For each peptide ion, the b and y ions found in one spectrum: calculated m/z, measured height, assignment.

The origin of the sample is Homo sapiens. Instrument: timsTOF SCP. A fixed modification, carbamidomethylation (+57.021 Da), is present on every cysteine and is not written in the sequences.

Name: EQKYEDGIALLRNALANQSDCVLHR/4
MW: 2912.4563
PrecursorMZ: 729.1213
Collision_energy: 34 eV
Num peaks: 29
258.108 73 b(2)
275.137 43 b(4)(2+)
312.178 45 y(2)
342.684 74 y(5)(2+)
400.198 54 y(6)(2+)
425.262 52 y(3)
443.714 91 y(7)(2+)
507.743 81 y(8)(2+)
517.743 46 b(9)(2+)
524.330 100 y(4)
549.267 75 b(4)
564.764 80 y(9)(2+)
600.283 57 y(10)(2+)
630.827 72 b(11)(2+)
678.309 38 b(5)
684.361 25 y(5)
692.344 66 y(12)(2+)
708.878 40 b(12)(2+)
793.336 20 b(6)
799.388 67 y(6)
801.418 55 b(14)(2+)
850.358 21 b(7)
857.960 71 b(15)(2+)
886.420 41 y(7)
893.478 29 b(16)(2+)
976.018 63 y(17)(2+)
1014.479 22 y(8)
1014.529 50 b(18)(2+)
1034.479 20 b(9)

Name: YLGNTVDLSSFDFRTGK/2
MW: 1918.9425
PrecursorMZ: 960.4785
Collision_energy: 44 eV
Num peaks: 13
277.155 84 b(2)
305.182 62 y(3)
448.219 85 b(4)
461.283 100 y(4)
549.267 83 b(5)
608.352 62 y(5)
648.335 70 b(6)
723.378 37 y(6)
763.362 40 b(7)
957.479 30 y(8)
1044.511 11 y(9)
1157.595 12 y(10)
1272.622 27 y(11)

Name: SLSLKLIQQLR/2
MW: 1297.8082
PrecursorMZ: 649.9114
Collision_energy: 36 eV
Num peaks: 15
201.123 41 b(2)
288.155 45 b(3)
288.203 19 y(2)
401.239 18 b(4)
416.262 31 y(3)
529.334 9 b(5)
544.320 50 y(4)
642.418 14 b(6)
657.404 33 y(5)
755.503 22 b(7)
770.488 100 y(6)
883.561 14 b(8)
898.583 51 y(7)
1011.667 26 y(8)
1098.699 9 y(9)

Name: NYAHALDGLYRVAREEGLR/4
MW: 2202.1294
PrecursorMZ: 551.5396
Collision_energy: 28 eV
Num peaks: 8
278.114 7 b(2)
349.151 59 b(3)
415.728 59 y(7)(2+)
465.262 100 y(8)(2+)
557.247 53 b(5)
709.897 42 y(12)(2+)
759.411 51 y(6)
767.410 48 y(13)(2+)

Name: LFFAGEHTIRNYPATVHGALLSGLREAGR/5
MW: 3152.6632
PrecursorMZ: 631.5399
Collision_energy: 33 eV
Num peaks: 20
261.160 21 b(2)
303.178 38 y(3)
351.206 25 y(6)(2+)
432.220 19 y(4)
452.222 25 b(8)(2+)
536.287 21 b(5)
536.317 55 y(10)(2+)
571.836 41 y(11)(2+)
600.346 100 y(12)(2+)
665.329 28 b(6)
668.876 32 y(13)(2+)
718.410 45 y(14)(2+)
758.427 15 y(7)
768.934 16 y(15)(2+)
804.452 35 y(16)(2+)
845.459 29 y(8)
852.979 32 y(17)(2+)
859.936 41 b(15)(2+)
934.510 42 y(18)(2+)
991.532 31 y(19)(2+)

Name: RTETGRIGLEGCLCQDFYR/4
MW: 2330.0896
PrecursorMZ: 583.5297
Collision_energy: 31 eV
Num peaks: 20
258.156 29 b(2)
338.182 24 y(2)
351.188 40 b(6)(2+)
387.199 27 b(3)
436.241 31 b(8)(2+)
444.687 38 y(6)(2+)
485.251 35 y(3)
492.783 26 b(9)(2+)
501.229 15 y(7)(2+)
545.268 8 b(5)
557.304 57 b(10)(2+)
585.815 67 b(11)(2+)
600.278 18 y(4)
665.830 100 b(12)(2+)
722.372 57 b(13)(2+)
728.336 63 y(5)
802.388 21 b(14)(2+)
814.453 5 b(7)
866.417 20 b(15)(2+)
888.367 42 y(6)